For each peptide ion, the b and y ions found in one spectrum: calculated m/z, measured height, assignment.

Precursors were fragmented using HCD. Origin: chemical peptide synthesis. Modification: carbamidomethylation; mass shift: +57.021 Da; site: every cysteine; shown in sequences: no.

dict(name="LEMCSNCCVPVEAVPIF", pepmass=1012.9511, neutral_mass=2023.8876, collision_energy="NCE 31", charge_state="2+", moz=[166.086, 243.134, 279.170, 374.174, 376.223, 475.292, 534.205, 621.237, 735.280, 871.492, 895.311, 1055.341, 1154.410, 1350.531], rel=[20, 50, 177, 30, 1000, 53, 33, 26, 42, 30, 73, 56, 266, 20], annotation=["y1", "b2", "y2", "b3", "y3", "y4", "b4", "b5", "b6", "y8", "b7", "b8", "b9", "b11"])

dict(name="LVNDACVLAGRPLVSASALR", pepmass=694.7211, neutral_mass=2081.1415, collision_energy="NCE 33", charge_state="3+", moz=[175.119, 213.160, 327.203, 442.230, 446.272, 457.277, 563.838, 599.357, 604.341, 655.899, 673.297, 703.410, 705.433, 785.448, 820.967, 878.480, 913.547, 935.502, 985.036], rel=[62, 143, 36, 26, 9, 9, 115, 146, 22, 270, 11, 11, 192, 384, 356, 265, 75, 1000, 110], annotation=["y1", "b2", "b3", "b4", "y4", "y9++", "y11++", "y12++", "y6", "y13++", "b6", "y7", "y14++", "y15++", "y16++", "y17++", "y9", "y18++", "y19++"])

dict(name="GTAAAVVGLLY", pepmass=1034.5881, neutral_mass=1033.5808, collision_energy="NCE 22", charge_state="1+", moz=[295.165, 301.151, 372.188, 408.249, 465.271, 471.256, 564.339, 570.325, 627.346, 663.408, 734.445, 740.430, 805.482, 853.514, 876.519], rel=[13, 9, 51, 2, 7, 294, 166, 400, 213, 62, 25, 1000, 10, 804, 6], annotation=["y2", "b4", "b5", "y3", "y4", "b6", "y5", "b7", "b8", "y6", "y7", "b9", "y8", "b10", "y9"])